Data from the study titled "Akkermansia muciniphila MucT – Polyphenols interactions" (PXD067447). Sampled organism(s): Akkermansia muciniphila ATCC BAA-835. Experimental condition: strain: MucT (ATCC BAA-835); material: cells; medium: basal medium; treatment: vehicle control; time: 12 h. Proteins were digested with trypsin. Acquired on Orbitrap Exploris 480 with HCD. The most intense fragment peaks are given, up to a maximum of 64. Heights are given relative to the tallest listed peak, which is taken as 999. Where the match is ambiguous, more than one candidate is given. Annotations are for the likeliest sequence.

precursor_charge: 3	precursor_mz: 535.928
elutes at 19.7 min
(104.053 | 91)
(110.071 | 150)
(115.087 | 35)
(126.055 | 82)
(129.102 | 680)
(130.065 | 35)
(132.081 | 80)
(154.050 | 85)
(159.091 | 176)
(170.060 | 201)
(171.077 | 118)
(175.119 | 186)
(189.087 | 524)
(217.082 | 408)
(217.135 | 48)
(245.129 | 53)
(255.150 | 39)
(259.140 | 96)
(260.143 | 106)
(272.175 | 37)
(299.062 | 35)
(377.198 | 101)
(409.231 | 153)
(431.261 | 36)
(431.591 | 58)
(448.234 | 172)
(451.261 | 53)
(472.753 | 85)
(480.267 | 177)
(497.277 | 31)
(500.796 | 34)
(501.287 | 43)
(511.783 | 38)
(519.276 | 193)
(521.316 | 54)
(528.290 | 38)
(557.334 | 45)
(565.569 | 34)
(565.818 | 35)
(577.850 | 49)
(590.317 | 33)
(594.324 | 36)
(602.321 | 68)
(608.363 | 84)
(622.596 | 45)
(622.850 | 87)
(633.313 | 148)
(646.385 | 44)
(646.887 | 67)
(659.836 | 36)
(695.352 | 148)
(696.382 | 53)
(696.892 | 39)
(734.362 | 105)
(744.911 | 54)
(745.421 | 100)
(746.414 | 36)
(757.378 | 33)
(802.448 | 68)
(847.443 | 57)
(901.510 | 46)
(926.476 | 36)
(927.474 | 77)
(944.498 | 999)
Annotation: 175.119 = y1+ +R, 377.198 = y3+ +VC, 448.234 = y4+ +A, 519.276 = y5+ +A, 633.313 = y6+ +N, 734.362 = y7+ +T, 847.443 = y8+ +L, 944.498 = y9+ +P, 472.753 = y9++, 602.321 = y11++ +MK, 659.836 = y12++ +D, 695.352 = y13++ +A, 217.082 = b2+ +SE, 927.474 = y9-NH3+, 528.290 = y10-NH3++, 189.087 = a2+, 260.143 = internal-MK, 104.053 = Imm-M
Top hit: SEADMKPLTNAAVCR
Certainty: almost certain
Could also be: nothing close
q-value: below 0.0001
Probable second peptide in the scan: WLDQRDKNKPFMLVVGHKAPHR/5 at m/z 535.29, with 409.231 = y3+, 480.267 = y4+, 608.363 = y5+, 745.421 = y6+, 802.448 = y7+, 901.510 = y8+